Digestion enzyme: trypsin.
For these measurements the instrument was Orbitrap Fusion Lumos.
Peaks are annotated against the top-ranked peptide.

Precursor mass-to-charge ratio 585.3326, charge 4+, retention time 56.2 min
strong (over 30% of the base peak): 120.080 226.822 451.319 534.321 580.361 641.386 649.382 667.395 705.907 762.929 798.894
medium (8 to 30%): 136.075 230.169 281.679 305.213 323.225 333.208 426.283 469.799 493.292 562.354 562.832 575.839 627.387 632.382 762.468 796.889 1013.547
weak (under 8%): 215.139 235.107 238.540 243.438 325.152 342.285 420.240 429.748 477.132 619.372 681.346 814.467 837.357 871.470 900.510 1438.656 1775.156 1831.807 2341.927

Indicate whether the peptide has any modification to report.
Yes, specifically a TMTpro tag on the N-terminus, a TMTpro tag on K1 and a TMTpro tag on K12.

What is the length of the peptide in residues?
Its length is 12 residues.

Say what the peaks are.
451.32 -> y1 +K[TMTpro], 580.36 -> y2 +E, 667.40 -> y3 +S, 814.47 -> y4 +F, 426.28 -> b2^2 +[TMTpro]-K[TMTpro]N, 469.80 -> b3^2 +S, 534.32 -> b4^2 +E, 641.39 -> b6^2 +TL, 705.91 -> b7^2 +E, 762.93 -> b8^2 +N, 562.35 -> y2-H2O, 281.68 -> y2-H2O^2, 649.38 -> y3-H2O, 575.84 -> b5-H2O^2, 632.38 -> b6-H2O^2, 871.47 -> b10-NH3^2, 215.14 -> internal-TL, 235.11 -> internal-FS, 120.08 -> Imm-F, 305.21 -> intact tag

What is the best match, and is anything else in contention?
{"[TMTpro]-K[TMTpro]NSETLENFSEK[TMTpro]": 0.99}

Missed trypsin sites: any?
1 (after K1).